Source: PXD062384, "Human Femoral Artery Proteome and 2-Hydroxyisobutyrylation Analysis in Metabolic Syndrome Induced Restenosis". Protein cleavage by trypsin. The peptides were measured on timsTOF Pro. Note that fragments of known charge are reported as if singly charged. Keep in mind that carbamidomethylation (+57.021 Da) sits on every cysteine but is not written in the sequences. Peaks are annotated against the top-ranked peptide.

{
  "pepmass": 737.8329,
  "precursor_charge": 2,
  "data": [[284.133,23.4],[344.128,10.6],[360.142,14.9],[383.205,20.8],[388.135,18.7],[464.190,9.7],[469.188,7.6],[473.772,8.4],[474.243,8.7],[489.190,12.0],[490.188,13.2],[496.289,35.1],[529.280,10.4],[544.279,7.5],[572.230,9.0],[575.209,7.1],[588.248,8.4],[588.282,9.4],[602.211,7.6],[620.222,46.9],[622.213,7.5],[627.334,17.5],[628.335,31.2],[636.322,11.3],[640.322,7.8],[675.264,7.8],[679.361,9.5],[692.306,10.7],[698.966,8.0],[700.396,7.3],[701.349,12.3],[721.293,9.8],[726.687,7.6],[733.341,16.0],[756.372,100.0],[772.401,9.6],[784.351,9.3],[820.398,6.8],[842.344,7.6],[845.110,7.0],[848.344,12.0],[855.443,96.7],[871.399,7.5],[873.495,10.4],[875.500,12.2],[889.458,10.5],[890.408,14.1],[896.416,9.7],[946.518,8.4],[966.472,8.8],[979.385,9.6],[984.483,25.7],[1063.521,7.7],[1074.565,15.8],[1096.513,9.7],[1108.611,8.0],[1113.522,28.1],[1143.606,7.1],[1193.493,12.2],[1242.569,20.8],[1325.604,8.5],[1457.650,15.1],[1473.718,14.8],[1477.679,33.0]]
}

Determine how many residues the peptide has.
It has 13 residues.

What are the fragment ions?
mz,ion
284.13,y3 +AGH
383.21,y4 +V
496.29,y5 +L
627.33,y6 +M
756.37,y7 +E
855.44,y8 +V
984.48,y9 +E
1113.52,y10 +E
1242.57,y11 +E
620.22,b5
848.34,b7 +VE
979.39,b8 +M
966.47,y9-H2O
1325.60,y12-H2O
344.13,b3-H2O
602.21,b5-H2O
360.14,TEE internal
388.14,EEE internal

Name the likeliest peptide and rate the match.
MTEEEVEMLVAGH - near certain, 99%